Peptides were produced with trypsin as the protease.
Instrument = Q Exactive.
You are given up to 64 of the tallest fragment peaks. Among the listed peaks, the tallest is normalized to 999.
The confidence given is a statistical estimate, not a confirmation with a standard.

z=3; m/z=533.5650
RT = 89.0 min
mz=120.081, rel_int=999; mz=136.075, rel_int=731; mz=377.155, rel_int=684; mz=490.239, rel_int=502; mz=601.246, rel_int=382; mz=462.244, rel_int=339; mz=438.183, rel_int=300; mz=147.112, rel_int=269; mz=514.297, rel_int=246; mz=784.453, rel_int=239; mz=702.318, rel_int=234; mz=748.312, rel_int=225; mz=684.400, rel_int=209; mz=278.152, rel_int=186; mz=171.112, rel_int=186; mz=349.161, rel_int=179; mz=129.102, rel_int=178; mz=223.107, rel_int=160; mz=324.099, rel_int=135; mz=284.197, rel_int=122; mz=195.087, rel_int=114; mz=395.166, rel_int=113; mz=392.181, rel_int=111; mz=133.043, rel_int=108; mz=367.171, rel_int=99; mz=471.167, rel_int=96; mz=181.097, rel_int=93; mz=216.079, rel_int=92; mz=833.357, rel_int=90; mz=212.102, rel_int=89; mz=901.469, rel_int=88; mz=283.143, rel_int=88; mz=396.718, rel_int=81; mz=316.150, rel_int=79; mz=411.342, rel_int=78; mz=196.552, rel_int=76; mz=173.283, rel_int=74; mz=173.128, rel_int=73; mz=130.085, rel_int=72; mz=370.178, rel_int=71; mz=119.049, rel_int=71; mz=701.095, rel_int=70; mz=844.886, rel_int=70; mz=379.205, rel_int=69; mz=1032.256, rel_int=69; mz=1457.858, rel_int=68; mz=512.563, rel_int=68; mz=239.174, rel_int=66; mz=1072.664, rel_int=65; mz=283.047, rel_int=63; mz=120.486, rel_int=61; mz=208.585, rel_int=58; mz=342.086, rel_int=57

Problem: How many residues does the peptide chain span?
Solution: 13 residues.

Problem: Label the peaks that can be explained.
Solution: y1 (147.112), y2 (278.152), y3 (438.183), y4 (601.246), y5 (748.312), b4 (395.166), y1-H2O (129.102), y1-NH3 (130.085), b4-H2O (377.155), b5-H2O (490.239), b7-H2O (702.318), b8-H2O (833.357), a4 (367.171), int. GH (195.087), int. YC[Carbamidomethyl] (324.099), int. AGHI (379.205), int. FYC[Carbamidomethyl] (471.167), F immonium (120.081), C(cam) immonium (133.043), Y immonium (136.075)

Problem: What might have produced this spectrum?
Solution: {"EAGHIPDMFYC[Carbamidomethyl]MK": "99%"}

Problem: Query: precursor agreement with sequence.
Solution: A theoretical m/z of 533.5649 puts the error at +0.3 ppm.

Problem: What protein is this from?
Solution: alanine transaminase (GPT, A0A671WE62), residues 951 to 963; the same sequence is also encoded elsewhere (other genes: 2).

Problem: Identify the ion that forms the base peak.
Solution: That's F immonium at m/z 120.081, in other words the immonium ion of phenylalanine.